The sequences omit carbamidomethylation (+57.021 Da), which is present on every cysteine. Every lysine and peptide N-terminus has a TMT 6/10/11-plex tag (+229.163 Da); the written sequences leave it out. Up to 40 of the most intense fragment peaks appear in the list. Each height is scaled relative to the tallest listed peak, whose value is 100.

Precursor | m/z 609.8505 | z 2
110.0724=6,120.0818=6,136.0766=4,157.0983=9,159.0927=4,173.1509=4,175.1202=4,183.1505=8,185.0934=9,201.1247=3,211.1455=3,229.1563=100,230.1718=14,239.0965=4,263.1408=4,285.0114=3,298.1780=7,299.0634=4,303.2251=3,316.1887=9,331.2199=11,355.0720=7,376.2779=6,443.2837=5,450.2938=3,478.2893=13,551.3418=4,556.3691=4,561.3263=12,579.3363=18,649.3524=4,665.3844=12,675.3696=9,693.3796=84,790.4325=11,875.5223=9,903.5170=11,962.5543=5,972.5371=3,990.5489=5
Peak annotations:
| m/z | ion |
|---|---|
| 229.16 | y_2 +PL |
| 316.19 | y_3 +S |
| 331.22 | b_1 +T |
| 478.29 | b_2 +F |
| 579.34 | b_3 +T |
| 693.38 | b_4 +N |
| 790.43 | b_5 +P |
| 903.52 | b_6 +L |
| 990.55 | b_7 +S |
| 211.15 | y_2-18 |
| 298.18 | y_3-18 |
| 561.33 | b_3-18 |
| 675.37 | b_4-18 |
| 972.54 | b_7-18 |
| 303.23 | a_1 |
| 450.29 | a_2 |
| 551.34 | a_3 |
| 665.38 | a_4 |
| 875.52 | a_6 |
| 962.55 | a_7 |
| 157.10 | internal SP-28 |
| 185.09 | internal SP |
| 201.12 | internal LS |
| 120.08 | imm(F) |
| 230.17 | cleaved tag |
Likeliest peptide: TFTNPLSPL 99%
PTMs: only the fixed ones | Molecular formula: C54[13C]4H92N11[15N]O16 | Error: +0.5 ppm | Intensity explained: 84% | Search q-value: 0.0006 | Measured neutral mass: 1217.686 Da | Order not fixed by the main ion series: P8-L9

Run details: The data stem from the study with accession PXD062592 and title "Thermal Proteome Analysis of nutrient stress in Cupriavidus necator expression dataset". Taxon: Cupriavidus necator H16. Experimental condition: strain: H16; material: cells. enzyme=trypsin. Instrument for these spectra: Q Exactive. The peak lists were processed by MaxQuant, which moves fragments of known charge to their 1+ m/z.